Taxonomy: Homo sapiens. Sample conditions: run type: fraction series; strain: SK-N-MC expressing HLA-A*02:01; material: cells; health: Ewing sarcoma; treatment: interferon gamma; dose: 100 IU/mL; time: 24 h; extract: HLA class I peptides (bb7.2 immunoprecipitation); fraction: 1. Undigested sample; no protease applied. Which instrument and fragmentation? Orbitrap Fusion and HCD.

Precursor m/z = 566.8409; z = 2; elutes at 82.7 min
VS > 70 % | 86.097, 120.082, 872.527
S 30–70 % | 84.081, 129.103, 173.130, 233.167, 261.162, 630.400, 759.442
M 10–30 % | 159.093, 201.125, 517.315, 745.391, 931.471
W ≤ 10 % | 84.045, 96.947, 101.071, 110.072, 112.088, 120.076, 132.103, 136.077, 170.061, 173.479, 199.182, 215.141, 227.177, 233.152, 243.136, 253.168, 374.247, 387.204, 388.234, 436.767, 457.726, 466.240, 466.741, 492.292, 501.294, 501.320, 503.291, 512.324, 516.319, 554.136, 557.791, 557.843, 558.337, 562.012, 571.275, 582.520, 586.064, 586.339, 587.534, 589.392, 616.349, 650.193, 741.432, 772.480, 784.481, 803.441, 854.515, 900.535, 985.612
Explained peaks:
ion	m/z
Imm-E-H2O	84.045
Imm-L/I	86.097
Imm-Q	101.071
Imm-R-NH3	112.088
Imm-F	120.082
y1+	132.103
int. LL-CO	199.182
y2-H2O+	215.141
int. LL	227.177
y2+	233.152
a2+	233.167
int. LE	243.136
b2+	261.162
b3+	374.247
y7++	436.767
b8-H2O++	492.292
b8++	501.294
b4+	503.291
int. LEIR	512.324
y4+	517.315
precursor-H2O++	557.843
precursor-NH3++	558.337
y5+	630.400
y6-H2O+	741.432
y6+	759.442
b6+	772.480
y7-H2O+	854.515
y7+	872.527
b7+	900.535
y8+	985.612
Putative peptide: FLLEIRQTL
How sure: 99%
Other possibilities: none in contention
Modifications: none
Formula: C53H89N13O14
Precursor mass error: +1.8 ppm
Backbone bonds with an ion: 8 of 8
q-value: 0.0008
Residues whose order the peaks leave open: none